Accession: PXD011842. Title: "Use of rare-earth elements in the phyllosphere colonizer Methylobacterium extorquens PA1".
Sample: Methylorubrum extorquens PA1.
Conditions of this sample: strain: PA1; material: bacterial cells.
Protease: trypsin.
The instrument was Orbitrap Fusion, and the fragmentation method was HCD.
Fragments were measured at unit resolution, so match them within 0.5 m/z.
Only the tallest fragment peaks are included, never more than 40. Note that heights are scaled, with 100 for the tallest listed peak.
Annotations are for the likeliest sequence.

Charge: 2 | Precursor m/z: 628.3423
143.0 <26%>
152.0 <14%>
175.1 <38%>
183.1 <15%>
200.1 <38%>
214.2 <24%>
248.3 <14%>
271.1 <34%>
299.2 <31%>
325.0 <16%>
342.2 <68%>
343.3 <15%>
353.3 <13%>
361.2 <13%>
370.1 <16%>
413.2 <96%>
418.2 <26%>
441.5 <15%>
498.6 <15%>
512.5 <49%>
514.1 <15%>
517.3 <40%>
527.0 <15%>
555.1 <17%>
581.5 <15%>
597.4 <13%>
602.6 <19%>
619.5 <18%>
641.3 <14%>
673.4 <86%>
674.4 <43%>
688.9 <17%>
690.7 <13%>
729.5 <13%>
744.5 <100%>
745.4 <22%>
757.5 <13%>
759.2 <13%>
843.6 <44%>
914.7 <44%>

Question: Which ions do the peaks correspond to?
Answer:
m/z 143.0: b1
m/z 175.1: y1
m/z 214.2: b2
m/z 325.0: b3-NH3
m/z 342.2: b3
m/z 361.2: y3
m/z 413.2: b4
m/z 418.2: y4
m/z 512.5: b5
m/z 517.3: y5
m/z 619.5: precursor-H2O++
m/z 673.4: y7
m/z 674.4: y7 isotope
m/z 744.5: y8
m/z 745.4: y8 isotope
m/z 843.6: y9
m/z 914.7: y10

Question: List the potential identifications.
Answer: (carb)-VAQAVAGVVGADR
Confidence in the match: 90%
Next best: none

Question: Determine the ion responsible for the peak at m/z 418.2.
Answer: The peak at m/z 418.2 is the ion y4, which here means the last 4 residues (GADR), charge 1+.

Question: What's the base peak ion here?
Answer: The peak at m/z 744.5 is assigned to y8, which represents the last 8 residues (AGVVGADR), charge 1+.

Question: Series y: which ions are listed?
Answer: y1, y3, y4, y5, y7, y8, y9 and y10.